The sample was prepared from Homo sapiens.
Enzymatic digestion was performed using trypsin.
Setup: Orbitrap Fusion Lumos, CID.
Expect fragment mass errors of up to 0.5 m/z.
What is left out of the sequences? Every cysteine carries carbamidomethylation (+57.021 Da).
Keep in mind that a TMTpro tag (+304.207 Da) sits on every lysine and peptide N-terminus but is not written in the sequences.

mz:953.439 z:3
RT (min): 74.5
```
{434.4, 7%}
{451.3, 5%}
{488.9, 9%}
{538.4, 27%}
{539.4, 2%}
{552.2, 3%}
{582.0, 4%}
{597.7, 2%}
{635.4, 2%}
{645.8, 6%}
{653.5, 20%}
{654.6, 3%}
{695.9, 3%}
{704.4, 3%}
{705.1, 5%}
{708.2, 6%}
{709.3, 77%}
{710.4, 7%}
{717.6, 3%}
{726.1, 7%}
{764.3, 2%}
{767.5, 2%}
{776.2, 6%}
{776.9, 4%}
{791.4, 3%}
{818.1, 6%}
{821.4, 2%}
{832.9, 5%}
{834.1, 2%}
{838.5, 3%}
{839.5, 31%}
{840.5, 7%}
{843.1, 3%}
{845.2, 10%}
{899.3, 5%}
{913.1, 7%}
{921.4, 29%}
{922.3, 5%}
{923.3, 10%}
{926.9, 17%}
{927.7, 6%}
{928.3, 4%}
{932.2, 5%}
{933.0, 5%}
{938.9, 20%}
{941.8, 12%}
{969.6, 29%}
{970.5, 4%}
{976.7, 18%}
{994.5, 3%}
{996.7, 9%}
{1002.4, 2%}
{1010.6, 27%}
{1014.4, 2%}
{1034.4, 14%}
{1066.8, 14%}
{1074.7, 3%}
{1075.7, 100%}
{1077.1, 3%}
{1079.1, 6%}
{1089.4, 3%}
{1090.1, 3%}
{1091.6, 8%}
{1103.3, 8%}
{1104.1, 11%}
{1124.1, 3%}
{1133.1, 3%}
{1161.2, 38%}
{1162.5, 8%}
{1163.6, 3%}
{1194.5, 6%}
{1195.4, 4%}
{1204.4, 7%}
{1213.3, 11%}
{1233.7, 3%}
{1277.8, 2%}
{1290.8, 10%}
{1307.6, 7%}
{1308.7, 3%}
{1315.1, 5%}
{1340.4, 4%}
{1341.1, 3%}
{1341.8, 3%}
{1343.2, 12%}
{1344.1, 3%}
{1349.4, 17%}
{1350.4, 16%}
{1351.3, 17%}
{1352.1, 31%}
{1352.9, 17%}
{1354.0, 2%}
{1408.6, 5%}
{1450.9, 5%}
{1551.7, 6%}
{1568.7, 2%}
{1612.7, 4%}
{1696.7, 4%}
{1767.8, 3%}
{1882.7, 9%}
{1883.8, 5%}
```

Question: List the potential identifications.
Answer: {"ECDPDLCLTCGAADHWDSK": 0.99}

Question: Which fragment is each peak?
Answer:
  451.3 y1
  488.9 y5^2
  538.4 y2
  539.4 y2+i
  635.4 y3-18
  653.5 y3
  654.6 y3+i
  709.3 b3
  710.4 b3+i
  726.1 y10^2
  832.9 y12^2
  839.5 y4
  840.5 y4+i
  913.1 y13^2
  921.4 b5
  922.3 b5+i
  941.8 b14^2
  969.6 y14^2
  976.7 y5
  1010.6 b15^2
  1034.4 b6
  1066.8 y16-18^2 or y16-17^2
  1075.7 y16^2
  1091.6 y6
  1133.1 y17^2
  1161.2 b17^2
  1162.5 y7
  1163.6 y7+i
  1194.5 b7
  1195.4 b7+i
  1213.3 y18^2
  1233.7 y8
  1290.8 y9
  1307.6 b8
  1308.7 b8+i
  1408.6 b9
  1450.9 y10
  1551.7 y11
  1568.7 b10
  1696.7 b12
  1767.8 b13
  1882.7 b14
  1883.8 b14+i

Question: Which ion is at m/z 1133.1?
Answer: At m/z 1133.1 the ion is y17^2, which denotes the last 17 residues (DPDLCLTCGAADHWDSK), charge 2+.

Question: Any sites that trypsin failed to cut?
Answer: No missed sites.

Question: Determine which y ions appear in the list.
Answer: y1, y2, y3, y4, y5, y6, y7, y8, y9, y10, y11, y12, y13, y14, y16, y17 and y18.